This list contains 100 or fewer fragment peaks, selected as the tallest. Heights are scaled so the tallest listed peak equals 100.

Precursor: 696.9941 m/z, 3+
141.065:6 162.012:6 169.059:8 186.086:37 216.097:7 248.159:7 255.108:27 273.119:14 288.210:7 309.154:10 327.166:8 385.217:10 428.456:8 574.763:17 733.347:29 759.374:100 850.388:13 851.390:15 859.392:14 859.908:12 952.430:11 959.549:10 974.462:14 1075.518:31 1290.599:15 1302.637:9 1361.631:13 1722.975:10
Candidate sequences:
  ANSVGNGQASQTSQPNYHTK (very strong)
Modified residues: none | Calculated monoisotopic mass: 2087.9621 Da | Precursor error: -0.8 ppm | Backbone bonds with an ion: 10 of 19 | Order not fixed by the main ion series: A1-N2, G5-Q8, S10-Q11, S13-Q14, P15-Y17, T19-K20
Explained peaks: {"248.159": "y2", "385.217": "y3", "759.374": "y6", "974.462": "y8", "1075.518": "y9", "1290.599": "y11", "1361.631": "y12", "859.392": "y16²⁺", "186.086": "b2", "273.119": "b3", "850.388": "y16-H2O²⁺", "169.059": "b2-NH3", "255.108": "b3-H2O", "216.097": "int SQ"}

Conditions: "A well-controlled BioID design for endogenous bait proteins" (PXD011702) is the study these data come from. The biological material was derived from Homo sapiens. HCT116 cells, doxorubicin 1 µM and biotin 50 µM for 24 h, RIPA lysis, streptavidin bead enrichment of biotinylated proteins, on-bead trypsin digestion, label-free LC-MS/MS on Q Exactive (HCD). Recorded for this sample: strain: HCT116; material: cells; treatment: doxorubicin and biotin; dose: doxorubicin 1 µM; biotin 50 µM; time: 24 h; medium: McCoy's 5A with dialyzed FBS; extract: streptavidin enrichment of biotinylated proteins. Cleaved with trypsin. Instrument for these spectra: Q Exactive. Processing: isotope clusters collapsed and converted to charge 1; other peaks left as measured.